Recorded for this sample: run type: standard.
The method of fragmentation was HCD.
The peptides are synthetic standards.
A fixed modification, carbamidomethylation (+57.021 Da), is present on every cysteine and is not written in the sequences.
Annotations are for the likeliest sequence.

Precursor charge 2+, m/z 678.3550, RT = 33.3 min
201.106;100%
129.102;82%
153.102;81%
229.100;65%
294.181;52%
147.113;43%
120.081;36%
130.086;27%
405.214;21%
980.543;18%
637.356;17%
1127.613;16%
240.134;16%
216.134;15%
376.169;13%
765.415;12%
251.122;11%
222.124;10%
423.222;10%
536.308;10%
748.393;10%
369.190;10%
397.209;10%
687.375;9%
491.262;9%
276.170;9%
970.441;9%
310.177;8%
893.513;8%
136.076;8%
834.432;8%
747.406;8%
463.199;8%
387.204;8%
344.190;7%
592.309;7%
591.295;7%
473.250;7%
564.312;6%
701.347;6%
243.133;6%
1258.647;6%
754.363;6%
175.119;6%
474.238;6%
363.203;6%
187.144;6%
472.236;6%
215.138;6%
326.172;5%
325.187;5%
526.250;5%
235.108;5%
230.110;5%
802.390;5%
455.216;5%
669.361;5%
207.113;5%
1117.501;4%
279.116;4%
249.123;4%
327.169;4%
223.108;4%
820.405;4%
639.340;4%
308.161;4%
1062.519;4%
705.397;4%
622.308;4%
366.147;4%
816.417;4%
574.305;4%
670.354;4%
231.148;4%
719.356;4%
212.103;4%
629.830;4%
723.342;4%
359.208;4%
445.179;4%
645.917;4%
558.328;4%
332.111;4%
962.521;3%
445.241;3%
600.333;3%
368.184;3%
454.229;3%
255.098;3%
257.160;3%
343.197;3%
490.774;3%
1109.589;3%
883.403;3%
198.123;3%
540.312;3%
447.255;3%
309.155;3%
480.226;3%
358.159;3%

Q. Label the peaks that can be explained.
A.
| m/z | ion |
|---|---|
| 147.113 | y1 +K |
| 294.181 | y2 +F |
| 423.222 | y3 +E |
| 536.308 | y4 +I |
| 637.356 | y5 +T |
| 765.415 | y6 +Q |
| 893.513 | y7 +K |
| 447.255 | y7++ |
| 980.543 | y8 +S |
| 490.774 | y8++ |
| 1127.613 | y9 +F |
| 564.312 | y9++ |
| 1258.647 | y10 +M |
| 629.830 | y10++ |
| 229.100 | b2 +PM |
| 376.169 | b3 +F |
| 463.199 | b4 +S |
| 591.295 | b5 +K |
| 719.356 | b6 +Q |
| 820.405 | b7 +T |
| 1062.519 | b9 +IE |
| 129.102 | y1-H2O |
| 130.086 | y1-NH3 |
| 276.170 | y2-H2O |
| 405.214 | y3-H2O |
| 310.177 | y5-H2O++ |
| 747.406 | y6-H2O |
| 748.393 | y6-NH3 |
| 962.521 | y8-H2O |
| 1109.589 | y9-H2O |
| 358.159 | b3-H2O |
| 701.347 | b6-H2O |
| 802.390 | b7-H2O |
| 201.106 | a2 |
| 187.144 | int. TI-CO |
| 198.123 | int. SK-H2O |
| 207.113 | int. FS-CO |
| 215.138 | int. TI |
| 216.134 | int. SK |
| 235.108 | int. FS |
| 243.133 | int. IE |
| 251.122 | int. MF-CO |
| 257.160 | int. KQ |
| 279.116 | int. MF |
| 325.187 | int. QTI-H2O |
| 343.197 | int. QTI |
| 363.203 | int. FSK |
| 366.147 | int. MFS |
| 445.241 | int. SKQT |
| 491.262 | int. FSKQ |
| 120.081 | imm. F |

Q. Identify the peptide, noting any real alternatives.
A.
  PMFSKQTIEFK (99%)

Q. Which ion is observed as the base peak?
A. The identity of the m/z 201.106 peak is a2: the first 2 residues (PM), charge 1+, minus CO.

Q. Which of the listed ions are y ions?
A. y1, y2, y3, y4, y5, y6, y7, y8, y9 and y10.